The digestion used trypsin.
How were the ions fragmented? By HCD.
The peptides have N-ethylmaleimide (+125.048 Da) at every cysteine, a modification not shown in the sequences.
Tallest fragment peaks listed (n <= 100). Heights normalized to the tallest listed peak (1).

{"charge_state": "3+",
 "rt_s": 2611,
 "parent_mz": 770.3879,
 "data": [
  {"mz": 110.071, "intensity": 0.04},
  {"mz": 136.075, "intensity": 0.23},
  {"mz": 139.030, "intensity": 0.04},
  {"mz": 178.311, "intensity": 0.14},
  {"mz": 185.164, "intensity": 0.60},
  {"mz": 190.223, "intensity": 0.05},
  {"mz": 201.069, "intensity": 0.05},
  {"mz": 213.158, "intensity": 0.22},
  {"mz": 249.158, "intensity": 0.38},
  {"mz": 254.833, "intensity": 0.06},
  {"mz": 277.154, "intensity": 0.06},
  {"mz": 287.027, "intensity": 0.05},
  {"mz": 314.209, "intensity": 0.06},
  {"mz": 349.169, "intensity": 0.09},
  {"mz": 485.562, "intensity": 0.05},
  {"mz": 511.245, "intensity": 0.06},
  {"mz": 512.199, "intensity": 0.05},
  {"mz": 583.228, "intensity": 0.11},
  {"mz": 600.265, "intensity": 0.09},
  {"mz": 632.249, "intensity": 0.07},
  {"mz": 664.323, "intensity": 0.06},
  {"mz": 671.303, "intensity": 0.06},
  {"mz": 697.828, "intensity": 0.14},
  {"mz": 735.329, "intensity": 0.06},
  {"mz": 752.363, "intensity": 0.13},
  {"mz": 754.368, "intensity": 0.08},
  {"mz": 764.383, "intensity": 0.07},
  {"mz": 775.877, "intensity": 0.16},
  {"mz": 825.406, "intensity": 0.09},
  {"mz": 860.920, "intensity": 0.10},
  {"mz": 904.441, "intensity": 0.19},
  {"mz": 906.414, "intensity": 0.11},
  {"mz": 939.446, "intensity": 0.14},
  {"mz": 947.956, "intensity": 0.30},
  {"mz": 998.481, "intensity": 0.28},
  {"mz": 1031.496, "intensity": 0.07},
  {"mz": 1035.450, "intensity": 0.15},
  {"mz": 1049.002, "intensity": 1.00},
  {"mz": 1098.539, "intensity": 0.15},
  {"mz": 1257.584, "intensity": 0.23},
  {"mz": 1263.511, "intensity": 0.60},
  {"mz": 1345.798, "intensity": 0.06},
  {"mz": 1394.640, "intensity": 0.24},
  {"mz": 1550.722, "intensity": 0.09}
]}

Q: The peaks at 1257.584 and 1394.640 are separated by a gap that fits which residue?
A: The spacing of 137.056 matches histidine (H), whose residue mass is 137.059.

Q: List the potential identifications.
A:
#1 IVTTSSAVGVHGNFGQANYSTAK (confidence 99%)

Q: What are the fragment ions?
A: imm(H) at 110.071, imm(Y) at 136.075, a2 at 185.164, b2 at 213.158, b3 at 314.209, y13++ at 697.828, y7 at 754.368, prec-H2O+++ at 764.383, y15++ at 775.877, y16++ at 825.406, y17++ at 860.920, y18++ at 904.441, y9 at 939.446, y19++ at 947.956, y20++ at 998.481, y21++ at 1049.002, y22++ at 1098.539, y12 at 1257.584, y13 at 1394.640, y15 at 1550.722

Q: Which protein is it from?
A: Multifunctional beta-oxidation protein (Rt10032_c25g6750, A0A511KQV6, Rhodotorula toruloides), residues 1301 to 1323; number of other genes with the same peptide: 3.